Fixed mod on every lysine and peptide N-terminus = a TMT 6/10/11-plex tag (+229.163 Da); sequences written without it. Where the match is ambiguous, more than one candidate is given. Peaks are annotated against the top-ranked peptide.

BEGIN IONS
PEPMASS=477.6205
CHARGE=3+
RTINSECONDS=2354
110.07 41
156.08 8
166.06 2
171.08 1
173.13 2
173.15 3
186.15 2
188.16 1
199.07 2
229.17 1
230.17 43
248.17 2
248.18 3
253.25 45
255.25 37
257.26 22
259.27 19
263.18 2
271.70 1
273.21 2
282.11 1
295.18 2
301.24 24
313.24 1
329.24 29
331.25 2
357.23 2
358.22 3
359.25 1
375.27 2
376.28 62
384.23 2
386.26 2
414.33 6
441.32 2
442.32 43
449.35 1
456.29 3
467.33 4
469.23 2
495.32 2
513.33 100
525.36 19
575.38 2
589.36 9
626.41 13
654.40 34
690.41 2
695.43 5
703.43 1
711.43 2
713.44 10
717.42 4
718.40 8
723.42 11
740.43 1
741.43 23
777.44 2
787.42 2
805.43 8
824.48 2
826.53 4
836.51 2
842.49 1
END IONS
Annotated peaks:
110.07  immonium H
230.17  cleaved tag
301.24  a1+
329.24  b1+
357.23  y4++
359.25  y1-NH3+
376.28  y1+
414.33  a2+
442.32  b2+
456.29  parent-CH4SO+++
495.32  y2-H2O+
513.33  y2+
525.36  b3-CH4SO+
589.36  b3+
654.40  b4-CH4SO+
690.41  a4+
718.40  b4+
741.43  b5-CH4SO+
777.44  a5+
787.42  b5-H2O+
805.43  b5+
824.48  y5-H2O+
842.49  y5+
Candidate peptides:
- VLM[Oxidation]ESIHK: firm
Molecular formula: C58[13C]8H113N13[15N]2O17S
Theoretical neutral mass: 1429.8369 Da
Backbone bonds with an ion: 7 of 7
Measured neutral mass: 1429.840 Da

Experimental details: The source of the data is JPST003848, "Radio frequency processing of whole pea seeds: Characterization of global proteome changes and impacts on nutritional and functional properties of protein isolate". The sample was prepared from Lathyrus oleraceus subsp. oleraceus. The sample: material: seed protein isolate. Digestion enzyme: trypsin. The instrument in this experiment was Q Exactive.